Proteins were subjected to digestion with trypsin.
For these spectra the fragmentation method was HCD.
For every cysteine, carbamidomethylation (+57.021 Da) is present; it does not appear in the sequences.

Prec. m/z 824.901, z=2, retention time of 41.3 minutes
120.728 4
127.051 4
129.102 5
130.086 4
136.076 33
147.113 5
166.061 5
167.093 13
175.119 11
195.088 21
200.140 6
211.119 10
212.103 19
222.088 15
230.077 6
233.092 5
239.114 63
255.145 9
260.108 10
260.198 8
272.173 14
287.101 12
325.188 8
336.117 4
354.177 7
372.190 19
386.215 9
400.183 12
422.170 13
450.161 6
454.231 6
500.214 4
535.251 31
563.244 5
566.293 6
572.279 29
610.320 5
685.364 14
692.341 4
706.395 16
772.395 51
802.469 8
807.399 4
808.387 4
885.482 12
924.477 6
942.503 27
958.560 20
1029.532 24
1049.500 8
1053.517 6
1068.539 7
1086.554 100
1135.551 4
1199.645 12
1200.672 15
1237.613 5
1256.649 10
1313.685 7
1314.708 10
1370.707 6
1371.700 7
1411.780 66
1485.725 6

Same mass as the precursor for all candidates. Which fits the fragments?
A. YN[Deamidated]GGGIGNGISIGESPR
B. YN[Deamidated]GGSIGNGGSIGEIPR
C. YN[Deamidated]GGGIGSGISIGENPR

C
A count of matched b and y ions gives 12 for A, 8 for B and 18 for C.

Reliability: confident
Interpreted peaks:
175.12  y1
272.17  y2
386.22  y3
572.28  y5
685.36  y6
772.40  y7
885.48  y8
942.50  y9
1029.53  y10
1086.55  y11
1199.65  y12
1256.65  y13
1313.69  y14
1370.71  y15
1485.73  y16
336.12  b3
450.16  b5
563.24  b6
255.15  y2-NH3
1068.54  y11-H2O
422.17  a5
535.25  a6
212.10  NP internal
230.08  N[Deamidated]GG internal
287.10  N[Deamidated]GGG internal
136.08  imm Y
1371.70  y15+i